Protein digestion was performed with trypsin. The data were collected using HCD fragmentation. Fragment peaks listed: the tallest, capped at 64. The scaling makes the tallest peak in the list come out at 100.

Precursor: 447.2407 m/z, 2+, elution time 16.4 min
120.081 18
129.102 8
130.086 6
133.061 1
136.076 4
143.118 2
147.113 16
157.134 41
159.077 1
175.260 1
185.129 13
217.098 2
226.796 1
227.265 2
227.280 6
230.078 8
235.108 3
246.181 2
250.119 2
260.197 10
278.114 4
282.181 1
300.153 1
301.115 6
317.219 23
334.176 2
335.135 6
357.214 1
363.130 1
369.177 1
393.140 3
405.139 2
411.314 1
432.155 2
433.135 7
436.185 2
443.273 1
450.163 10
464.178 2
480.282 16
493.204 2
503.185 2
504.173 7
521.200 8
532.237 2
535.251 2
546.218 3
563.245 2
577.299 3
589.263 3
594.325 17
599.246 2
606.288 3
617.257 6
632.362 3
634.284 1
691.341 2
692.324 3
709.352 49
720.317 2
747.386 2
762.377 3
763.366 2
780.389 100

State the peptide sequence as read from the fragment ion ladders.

The precursor ion at m/z 447.2407 carries charge 2+, so its neutral mass is 892.467 Da.

The y series goes from the C-terminus, and its starting value is water plus a proton (19.018):
y1 147.113: +128.095 = K
y2 260.197: +113.084 = L/I
y3 317.219: +57.022 = G
y4 480.282: +163.063 = Y
y5 594.325: +114.043 = N
y6 709.352: +115.027 = D
y7 780.389: +71.037 = A
Difference between MH+ and the last y ion: 113.09 = L/I

The b series goes from the N-terminus, and its starting value is a proton (1.007):
b2 185.129: +184.122 = tentatively A + L/I, order unknown
b3 300.153: +115.024 = D
b 634.284: +334.131 = a stretch that the mass alone does not identify
Subtracting water and the last b ion from MH+: 241.18 = tentatively K + L/I, order unknown

matched_peptide = IADNYGLK; calculated_mass = 892.465 Da. These steps cannot tell L from I.

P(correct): 0.99
Peak labels: 147.113 = y1, 260.197 = y2, 317.219 = y3, 480.282 = y4, 594.325 = y5, 709.352 = y6, 780.389 = y7, 185.129 = b2, 300.153 = b3, 634.284 = b6, 129.102 = y1-H2O, 130.086 = y1-NH3, 577.299 = y5-NH3, 691.341 = y6-H2O, 692.324 = y6-NH3, 762.377 = y7-H2O, 763.366 = y7-NH3, 617.257 = b6-NH3, 157.134 = a2, 606.288 = a6, 230.078 = DN internal, 250.119 = NY-CO internal, 278.114 = NY internal, 301.115 = ADN internal, 334.176 = YGL internal, 335.135 = NYG internal, 393.140 = DNY internal, 450.163 = DNYG internal, 464.178 = ADNY internal, 136.076 = imm Y